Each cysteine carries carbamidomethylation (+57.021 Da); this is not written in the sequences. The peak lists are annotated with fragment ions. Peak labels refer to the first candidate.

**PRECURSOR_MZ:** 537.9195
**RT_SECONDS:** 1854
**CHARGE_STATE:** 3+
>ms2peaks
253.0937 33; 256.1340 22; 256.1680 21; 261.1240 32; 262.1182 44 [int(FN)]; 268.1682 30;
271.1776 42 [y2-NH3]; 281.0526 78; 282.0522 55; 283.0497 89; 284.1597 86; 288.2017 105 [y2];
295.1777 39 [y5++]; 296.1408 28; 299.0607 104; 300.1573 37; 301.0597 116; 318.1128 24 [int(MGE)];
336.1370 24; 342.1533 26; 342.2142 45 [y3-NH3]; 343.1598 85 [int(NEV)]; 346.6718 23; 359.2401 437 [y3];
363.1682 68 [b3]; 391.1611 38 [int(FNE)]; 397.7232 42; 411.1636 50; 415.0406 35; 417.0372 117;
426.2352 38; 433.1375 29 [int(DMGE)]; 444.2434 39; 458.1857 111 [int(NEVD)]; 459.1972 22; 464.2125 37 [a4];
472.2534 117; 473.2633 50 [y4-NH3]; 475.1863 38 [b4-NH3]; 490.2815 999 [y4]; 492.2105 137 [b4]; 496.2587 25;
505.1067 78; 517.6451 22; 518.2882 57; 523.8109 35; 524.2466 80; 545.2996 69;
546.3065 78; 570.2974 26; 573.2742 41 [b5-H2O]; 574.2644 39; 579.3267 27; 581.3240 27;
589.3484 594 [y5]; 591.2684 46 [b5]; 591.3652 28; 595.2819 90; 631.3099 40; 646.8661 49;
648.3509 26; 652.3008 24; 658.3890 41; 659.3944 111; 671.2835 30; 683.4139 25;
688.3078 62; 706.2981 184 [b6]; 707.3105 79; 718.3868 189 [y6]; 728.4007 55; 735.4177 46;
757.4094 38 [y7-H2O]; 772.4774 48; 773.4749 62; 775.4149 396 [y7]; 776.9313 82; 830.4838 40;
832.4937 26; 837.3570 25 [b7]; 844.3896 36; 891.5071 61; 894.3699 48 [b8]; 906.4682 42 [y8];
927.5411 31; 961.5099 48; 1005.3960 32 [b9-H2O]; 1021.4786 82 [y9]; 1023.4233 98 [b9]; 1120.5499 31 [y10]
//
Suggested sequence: TFNEVDMGEVMALR
Est. probability: 99%
Modified residues: none | Chemical formula: C68H110N18O23S2 | Explained intensity: 58% | Cleavages seen: 10 of 13 | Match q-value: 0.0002 | From protein: Dihydrolipoyllysine-residue succinyltransferase component of 2-oxoglutarate dehydrogenase complex (sucB, Q1CZK2) | Organism: Myxococcus xanthus | Precursor neutral mass: 1610.737 Da | Termini: one end was not made by the enzyme

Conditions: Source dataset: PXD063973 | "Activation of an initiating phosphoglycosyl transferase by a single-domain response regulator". Sampled organism(s): Myxococcus xanthus DK 1622. Digestion enzyme: trypsin. Fragment spectra were generated by HCD and measured on Orbitrap Exploris 480.